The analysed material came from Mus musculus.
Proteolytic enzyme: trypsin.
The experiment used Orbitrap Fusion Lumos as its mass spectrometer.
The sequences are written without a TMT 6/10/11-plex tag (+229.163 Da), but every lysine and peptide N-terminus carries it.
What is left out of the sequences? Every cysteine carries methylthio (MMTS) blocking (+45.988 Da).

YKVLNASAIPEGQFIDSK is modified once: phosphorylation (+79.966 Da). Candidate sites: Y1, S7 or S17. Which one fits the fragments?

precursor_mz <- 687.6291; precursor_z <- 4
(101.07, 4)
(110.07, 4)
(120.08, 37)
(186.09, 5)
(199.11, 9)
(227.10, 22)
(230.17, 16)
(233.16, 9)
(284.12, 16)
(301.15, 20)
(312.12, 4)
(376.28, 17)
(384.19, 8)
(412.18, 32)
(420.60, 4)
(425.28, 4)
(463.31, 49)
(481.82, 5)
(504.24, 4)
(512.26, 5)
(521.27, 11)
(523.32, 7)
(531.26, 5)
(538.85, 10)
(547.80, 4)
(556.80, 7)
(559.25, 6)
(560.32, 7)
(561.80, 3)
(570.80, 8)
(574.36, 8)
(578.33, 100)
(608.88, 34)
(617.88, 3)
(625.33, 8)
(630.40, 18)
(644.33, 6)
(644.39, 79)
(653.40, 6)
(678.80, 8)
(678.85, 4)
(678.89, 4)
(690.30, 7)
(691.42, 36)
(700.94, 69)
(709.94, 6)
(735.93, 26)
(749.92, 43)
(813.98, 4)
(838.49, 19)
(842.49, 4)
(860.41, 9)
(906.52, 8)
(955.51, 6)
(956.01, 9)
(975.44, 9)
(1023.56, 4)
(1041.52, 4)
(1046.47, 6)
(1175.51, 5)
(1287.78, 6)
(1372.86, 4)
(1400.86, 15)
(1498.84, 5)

On the basis of b4++ at 481.82, b5++ at 538.85 and b6++ at 574.36, the site that fits is S7, not Y1. y2 at 463.31, y3 at 578.33 and b9++ at 749.92: consistent with S7, not with S17. Modified at S7: YKVLNAS[Phospho]AIPEGQFIDSK.

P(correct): 0.99
Matched peaks: 101.07 -> immonium Q, 120.08 -> immonium F, 186.09 -> int NA, 199.11 -> int PE-CO, 227.10 -> int PE, 230.17 -> tag ion, 284.12 -> int PEG, 376.28 -> y1, 412.18 -> int PEGQ, 425.28 -> b3++, 463.31 -> y2, 481.82 -> b4++, 504.24 -> int QFID, 538.85 -> b5++, 559.25 -> int PEGQF, 560.32 -> y3-H2O, 574.36 -> b6++, 578.33 -> y3, 608.88 -> b7-H3PO4++, 625.33 -> y9++, 644.39 -> b8-H3PO4++, 691.42 -> y4, 700.94 -> b9-H3PO4++, 749.92 -> b9++, 813.98 -> b11-H3PO4++, 838.49 -> y5, 842.49 -> b12-H3PO4++, 906.52 -> b13-H3PO4++, 955.51 -> b13++, 956.01 -> b13++ isotope, 1023.56 -> y7, 1287.78 -> b8-H3PO4, 1400.86 -> b9-H3PO4, 1498.84 -> b9